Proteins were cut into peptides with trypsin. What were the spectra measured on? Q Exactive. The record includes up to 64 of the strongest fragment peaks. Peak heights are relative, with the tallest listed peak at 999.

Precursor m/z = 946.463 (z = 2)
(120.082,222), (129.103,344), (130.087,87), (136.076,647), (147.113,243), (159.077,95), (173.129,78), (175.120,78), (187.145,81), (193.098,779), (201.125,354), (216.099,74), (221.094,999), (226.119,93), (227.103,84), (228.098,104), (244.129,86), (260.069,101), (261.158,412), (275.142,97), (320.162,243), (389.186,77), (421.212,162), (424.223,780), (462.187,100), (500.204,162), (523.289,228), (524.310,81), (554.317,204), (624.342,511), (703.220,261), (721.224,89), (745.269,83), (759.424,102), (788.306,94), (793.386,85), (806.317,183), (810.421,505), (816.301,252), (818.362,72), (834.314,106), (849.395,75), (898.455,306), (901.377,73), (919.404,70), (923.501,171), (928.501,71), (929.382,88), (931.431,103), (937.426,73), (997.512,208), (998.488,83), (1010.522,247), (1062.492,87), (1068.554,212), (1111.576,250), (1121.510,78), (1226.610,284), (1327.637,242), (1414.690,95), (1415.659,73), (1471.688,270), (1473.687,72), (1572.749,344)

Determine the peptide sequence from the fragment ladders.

Precursor m/z 946.463 at 2+ works out to 1890.911 Da neutral mass.

y series from the C-terminal end, starting value H2O + H+ (19.018):
y1 147.113: +128.095 = K
y2 261.158: +114.045 = N
y3 424.223: +163.065 = Y
y4 523.289: +99.066 = V
y5 624.342: +101.053 = T
y6 810.421: +186.079 = W
y7 923.501: +113.080 = L/I
y8 1010.522: +87.021 = S
y9 1111.576: +101.054 = T
y10 1226.610: +115.034 = D
y12 1414.690: +188.080 = a gap that fits G + M, or S + T (order open)
y14 1572.749: +158.059 = a gap that fits A + S, or G + T (order open)
Whole peptide (MH+) minus the last y ion: 319.17 = a gap that fits R + Y (order open)

From the N-terminus, the b series, with one proton (1.007) as its origin:
b2 221.094: +220.087 = a gap that fits G + Y (order open)
b3 320.162: +99.068 = V
b4 421.212: +101.050 = T

b 421.212 plus y 1414.690 differs from the neutral mass plus two protons by 57.02 = G

So far the sequence reads [220.087]VTG[188.080]DTSLWTVYNK, with masses in place of the unread parts. Any L could be I.

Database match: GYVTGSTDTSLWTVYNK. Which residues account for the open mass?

GY accounts for the 220.087 gap (calc. 220.085).
ST accounts for the 188.080 gap (calc. 188.080).
Peptide mass: 1890.900 Da (calculated).

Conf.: very strong
Fragment matches:
y1-H2O: 129.103
y1-NH3: 130.087
imm Y: 136.076
y1: 147.113
int(TG): 159.077
int(VT-CO): 173.129
a2: 193.098
int(VT): 201.125
b2: 221.094
y2-NH3: 244.129
y2: 261.158
b3: 320.162
b4: 421.212
y3: 424.223
y4: 523.289
y5: 624.342
y6-NH3: 793.386
y6: 810.421
y7: 923.501
y8: 1010.522
y9: 1111.576
y10: 1226.610
y11: 1327.637
y12: 1414.690
y13: 1471.688
y14: 1572.749